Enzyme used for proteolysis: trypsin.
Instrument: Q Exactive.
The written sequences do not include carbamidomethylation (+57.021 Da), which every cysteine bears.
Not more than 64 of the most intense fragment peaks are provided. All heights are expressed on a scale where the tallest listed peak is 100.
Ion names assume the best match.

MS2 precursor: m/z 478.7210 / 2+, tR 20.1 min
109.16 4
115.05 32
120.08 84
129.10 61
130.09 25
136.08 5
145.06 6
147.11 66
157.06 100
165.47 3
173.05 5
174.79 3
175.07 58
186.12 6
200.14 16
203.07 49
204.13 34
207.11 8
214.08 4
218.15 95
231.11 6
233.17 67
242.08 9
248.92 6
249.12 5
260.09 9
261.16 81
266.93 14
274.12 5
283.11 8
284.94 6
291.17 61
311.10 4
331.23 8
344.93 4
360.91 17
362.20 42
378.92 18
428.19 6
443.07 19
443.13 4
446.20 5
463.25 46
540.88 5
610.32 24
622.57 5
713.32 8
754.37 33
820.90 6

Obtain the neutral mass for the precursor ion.
(m/z − 1.00728) × 2 = 955.427 Da.

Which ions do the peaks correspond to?
120.08 = immonium F, 129.10 = y1-H2O, 130.09 = y1-NH3, 145.06 = int. GS, 147.11 = y1, 175.07 = a2, 186.12 = y2-H2O, 203.07 = b2, 204.13 = y2, 231.11 = int. FT-H2O, 242.08 = b3-H2O, 249.12 = int. FT, 260.09 = b3, 291.17 = y3, 362.20 = y4, 463.25 = y5, 610.32 = y6, 754.37 = y8

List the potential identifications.
SDGSFTASGK
P(correct): 99%

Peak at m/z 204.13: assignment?
Peak m/z 204.13 -> y2: the last 2 residues (GK), charge 1+.

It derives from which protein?
Lipoprotein (HMPREF9195_01157, A0AA87NMF4, Treponema medium), residues 88 to 97 (not unique: other genes encoding it, 1).